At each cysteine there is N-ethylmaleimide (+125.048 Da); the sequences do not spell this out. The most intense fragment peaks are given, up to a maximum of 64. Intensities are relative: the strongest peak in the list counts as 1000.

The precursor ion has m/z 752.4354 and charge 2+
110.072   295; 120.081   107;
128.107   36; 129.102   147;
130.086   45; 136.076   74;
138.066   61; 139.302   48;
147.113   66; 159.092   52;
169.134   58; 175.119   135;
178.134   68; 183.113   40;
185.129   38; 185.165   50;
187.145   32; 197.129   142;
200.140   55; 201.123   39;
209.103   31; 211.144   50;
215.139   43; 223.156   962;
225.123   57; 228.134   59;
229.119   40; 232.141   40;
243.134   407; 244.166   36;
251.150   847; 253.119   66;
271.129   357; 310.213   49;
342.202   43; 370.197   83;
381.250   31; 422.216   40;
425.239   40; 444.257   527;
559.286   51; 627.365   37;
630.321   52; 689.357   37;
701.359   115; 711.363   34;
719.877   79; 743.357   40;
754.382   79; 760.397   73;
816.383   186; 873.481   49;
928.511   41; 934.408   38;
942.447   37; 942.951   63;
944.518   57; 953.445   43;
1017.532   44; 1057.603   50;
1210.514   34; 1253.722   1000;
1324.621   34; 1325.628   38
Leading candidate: HIPVLAIASAINER
Confidence in the match: very strong
Mods: none; Theoretical neutral mass: 1502.8569 Da; Error: -0.4 ppm; Explained intensity: 52%; Backbone bonds with an ion: 7 of 13; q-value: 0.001; Protein: Dual E2 ubiquitin-conjugating enzyme/E3 ubiquitin-protein ligase BIRC6 (Bruce, A0A0B4KG50); Protein positions: 207-220; Protein's organism: Drosophila melanogaster; Observed mass: 1502.856 Da; Residues the ladder does not order: H1-I2, P3-V4, S9-E13
Fragment matches:
imm. H: 110.07
internal PV-CO: 169.13
y1: 175.12
internal LA: 185.13
internal PV: 197.13
internal IN-CO: 200.14
internal IP: 211.14
a2: 223.16
internal IN: 228.13
b2: 251.15
internal IPV: 310.21
internal PVLA: 381.25
y12 2+: 627.37
y6: 689.36
y7: 760.40
y8: 873.48
y9: 944.52
y10: 1057.60
y12: 1253.72

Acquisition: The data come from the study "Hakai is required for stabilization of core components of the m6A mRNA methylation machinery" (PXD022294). The specimen is from Drosophila melanogaster. Peptides were produced with trypsin as the protease. Fragmentation: HCD; instrument: Q Exactive Plus.